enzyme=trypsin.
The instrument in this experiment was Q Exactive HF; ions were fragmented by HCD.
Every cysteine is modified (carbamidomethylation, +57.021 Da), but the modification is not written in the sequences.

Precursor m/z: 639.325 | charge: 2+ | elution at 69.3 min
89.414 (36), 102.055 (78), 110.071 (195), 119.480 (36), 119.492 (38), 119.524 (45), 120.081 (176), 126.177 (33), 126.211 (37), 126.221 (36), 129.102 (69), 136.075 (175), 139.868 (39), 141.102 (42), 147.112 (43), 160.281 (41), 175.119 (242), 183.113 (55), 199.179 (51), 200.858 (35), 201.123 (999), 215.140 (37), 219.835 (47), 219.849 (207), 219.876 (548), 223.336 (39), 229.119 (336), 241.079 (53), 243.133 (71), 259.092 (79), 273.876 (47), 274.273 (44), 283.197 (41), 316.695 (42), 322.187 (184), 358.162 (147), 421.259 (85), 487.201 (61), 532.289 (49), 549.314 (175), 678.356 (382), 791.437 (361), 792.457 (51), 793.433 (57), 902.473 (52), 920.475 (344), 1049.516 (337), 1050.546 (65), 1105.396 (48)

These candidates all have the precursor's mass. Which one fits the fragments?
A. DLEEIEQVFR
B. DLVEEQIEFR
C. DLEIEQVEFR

Option A, DLEEIEQVFR. b and y ions that find a matching peak: 11 for A, 4 for B and 7 for C.

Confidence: almost certain
Peak annotations: Imm-E = 102.06, Imm-F = 120.08, y1+ = 175.12, a2+ = 201.12, internal-LE-CO = 215.14, b2+ = 229.12, internal-EE-H2O = 241.08, internal-LE = 243.13, internal-EE = 259.09, y2+ = 322.19, b3+ = 358.16, y3+ = 421.26, b4+ = 487.20, y4-NH3+ = 532.29, y4+ = 549.31, y5+ = 678.36, y6+ = 791.44, y7-H2O+ = 902.47, y7+ = 920.48, y8+ = 1049.52